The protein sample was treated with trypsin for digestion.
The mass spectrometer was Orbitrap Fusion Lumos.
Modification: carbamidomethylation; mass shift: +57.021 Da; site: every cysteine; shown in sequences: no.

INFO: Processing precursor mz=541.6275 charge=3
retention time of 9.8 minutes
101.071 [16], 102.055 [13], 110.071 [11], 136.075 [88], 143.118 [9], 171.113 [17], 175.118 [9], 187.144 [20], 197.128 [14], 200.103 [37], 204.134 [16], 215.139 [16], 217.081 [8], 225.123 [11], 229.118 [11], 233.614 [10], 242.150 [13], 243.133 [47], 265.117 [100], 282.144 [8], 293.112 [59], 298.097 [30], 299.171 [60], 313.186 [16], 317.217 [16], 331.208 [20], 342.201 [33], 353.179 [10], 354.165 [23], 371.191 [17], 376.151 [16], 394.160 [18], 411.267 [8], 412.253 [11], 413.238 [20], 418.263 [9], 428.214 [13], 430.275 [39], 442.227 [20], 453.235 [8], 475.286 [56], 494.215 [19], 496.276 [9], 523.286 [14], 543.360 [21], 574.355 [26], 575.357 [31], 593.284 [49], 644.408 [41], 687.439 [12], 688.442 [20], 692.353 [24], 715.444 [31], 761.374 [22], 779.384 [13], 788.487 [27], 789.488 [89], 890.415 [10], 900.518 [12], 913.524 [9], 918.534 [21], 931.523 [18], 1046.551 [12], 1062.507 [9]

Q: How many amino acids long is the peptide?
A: It contains 15 residues.

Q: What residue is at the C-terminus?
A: It is arginine (R).

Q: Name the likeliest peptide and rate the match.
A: {"HCPVVVSEATIVGVR": "secure"}

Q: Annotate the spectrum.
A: [(102.055, "imm E"), (110.071, "imm H"), (175.118, "y1"), (298.097, "b2"), (331.208, "y3"), (430.275, "y4"), (494.215, "b4"), (543.360, "y5"), (593.284, "b5"), (644.408, "y6"), (692.353, "b6"), (715.444, "y7"), (761.374, "b7-H2O"), (779.384, "b7"), (890.415, "b8-H2O"), (931.523, "y9"), (1062.507, "b10-H2O")]

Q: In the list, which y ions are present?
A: y1, y3, y4, y5, y6, y7 and y9.

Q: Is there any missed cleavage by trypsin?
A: No.